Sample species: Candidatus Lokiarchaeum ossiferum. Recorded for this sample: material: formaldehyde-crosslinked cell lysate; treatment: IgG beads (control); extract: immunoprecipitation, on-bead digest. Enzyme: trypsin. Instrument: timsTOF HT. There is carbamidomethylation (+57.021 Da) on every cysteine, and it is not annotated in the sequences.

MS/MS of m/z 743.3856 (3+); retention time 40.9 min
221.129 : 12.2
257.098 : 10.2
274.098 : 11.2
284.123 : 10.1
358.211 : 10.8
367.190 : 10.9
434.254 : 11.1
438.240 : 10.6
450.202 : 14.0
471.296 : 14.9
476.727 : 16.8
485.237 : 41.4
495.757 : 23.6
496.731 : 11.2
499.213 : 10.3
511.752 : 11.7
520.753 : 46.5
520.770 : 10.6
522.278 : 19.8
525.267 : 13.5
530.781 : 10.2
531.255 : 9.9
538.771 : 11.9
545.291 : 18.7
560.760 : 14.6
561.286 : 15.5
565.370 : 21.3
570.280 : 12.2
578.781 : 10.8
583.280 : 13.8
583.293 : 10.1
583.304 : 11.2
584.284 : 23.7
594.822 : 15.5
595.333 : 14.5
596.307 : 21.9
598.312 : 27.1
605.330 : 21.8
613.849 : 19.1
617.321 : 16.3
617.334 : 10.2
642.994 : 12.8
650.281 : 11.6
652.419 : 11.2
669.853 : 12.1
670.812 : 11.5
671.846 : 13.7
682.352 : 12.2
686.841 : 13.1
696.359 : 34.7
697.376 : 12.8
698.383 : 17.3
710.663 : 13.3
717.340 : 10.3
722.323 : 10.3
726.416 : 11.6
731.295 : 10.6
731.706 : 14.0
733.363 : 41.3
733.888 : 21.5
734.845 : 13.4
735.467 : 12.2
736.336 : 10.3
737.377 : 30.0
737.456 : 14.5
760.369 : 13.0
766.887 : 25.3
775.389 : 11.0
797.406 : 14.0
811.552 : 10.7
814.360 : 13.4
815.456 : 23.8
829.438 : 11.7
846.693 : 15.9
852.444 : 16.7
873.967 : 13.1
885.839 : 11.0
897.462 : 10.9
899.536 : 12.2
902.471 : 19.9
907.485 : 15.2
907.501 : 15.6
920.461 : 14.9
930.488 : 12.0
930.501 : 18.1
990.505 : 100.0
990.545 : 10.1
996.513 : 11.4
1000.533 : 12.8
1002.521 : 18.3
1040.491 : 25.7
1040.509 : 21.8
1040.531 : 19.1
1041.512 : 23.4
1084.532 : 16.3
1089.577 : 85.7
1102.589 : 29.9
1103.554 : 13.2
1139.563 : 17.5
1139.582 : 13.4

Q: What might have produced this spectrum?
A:
- HSGSTIITGDAVVGSIHASGSFK (confidence 99%)

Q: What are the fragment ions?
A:
| m/z | ion |
|---|---|
| 367.190 | y(7)++ |
| 438.240 | y(4) |
| 485.237 | b(10)++ |
| 495.757 | y(10)++ |
| 511.752 | b(11)-H2O++ |
| 520.753 | b(11)++ |
| 525.267 | y(5) |
| 545.291 | y(11)++ |
| 561.286 | b(12)-H2O++ |
| 570.280 | b(12)++ |
| 583.280 | b(6) |
| 594.822 | y(12)++ |
| 596.307 | y(6) |
| 696.359 | b(7) |
| 733.363 | y(7) |
| 737.377 | precursor-H2O+++ |
| 766.887 | y(16)++ |
| 797.406 | b(8) |
| 852.444 | b(18)++ |
| 930.501 | y(19)++ |
| 990.505 | y(10) |
| 1002.521 | y(21)++ |
| 1040.509 | b(11) |
| 1041.512 | b(22)++ |
| 1089.577 | y(11) |
| 1139.563 | b(12) |

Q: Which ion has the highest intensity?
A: That's y(10) at m/z 990.505, in other words the last 10 residues (GSIHASGSFK), charge 1+.